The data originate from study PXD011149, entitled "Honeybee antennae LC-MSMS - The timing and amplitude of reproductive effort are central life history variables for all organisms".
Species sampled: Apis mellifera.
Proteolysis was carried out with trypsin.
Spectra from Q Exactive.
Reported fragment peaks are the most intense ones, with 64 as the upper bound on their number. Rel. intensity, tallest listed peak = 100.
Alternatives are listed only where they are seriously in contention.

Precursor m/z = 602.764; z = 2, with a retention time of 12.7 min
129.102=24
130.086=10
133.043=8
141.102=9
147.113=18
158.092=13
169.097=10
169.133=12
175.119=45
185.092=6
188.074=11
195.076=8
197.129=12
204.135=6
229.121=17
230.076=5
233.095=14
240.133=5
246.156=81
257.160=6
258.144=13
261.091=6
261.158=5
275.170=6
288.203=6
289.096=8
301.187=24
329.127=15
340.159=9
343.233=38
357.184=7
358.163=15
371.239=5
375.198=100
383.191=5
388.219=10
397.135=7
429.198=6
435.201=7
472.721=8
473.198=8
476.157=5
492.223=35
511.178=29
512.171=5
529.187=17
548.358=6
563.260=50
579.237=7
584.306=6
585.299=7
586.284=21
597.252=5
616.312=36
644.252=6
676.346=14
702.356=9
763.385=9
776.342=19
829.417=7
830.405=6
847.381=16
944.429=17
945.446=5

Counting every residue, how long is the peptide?
A total of 11 residues.

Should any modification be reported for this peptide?
Yes. Reportable: carbamidomethylation on C5.

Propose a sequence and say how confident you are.
MEPAC[Carbamidomethyl]PMSPGK
P(correct): 99%

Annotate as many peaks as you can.
y1-H2O = 129.102, y1-NH3 = 130.086, C(cam) immonium = 133.043, y1 = 147.113, y2 = 204.135, a2 = 233.095, b2 = 261.091, y3 = 301.187, y4 = 388.219, y9++ = 472.721, y6 = 616.312, y7 = 776.342, y8 = 847.381, y9 = 944.429

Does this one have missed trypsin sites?
No.

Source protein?
Reticulon-like protein (102656074, A0A7M7GP36), residues 3 to 13.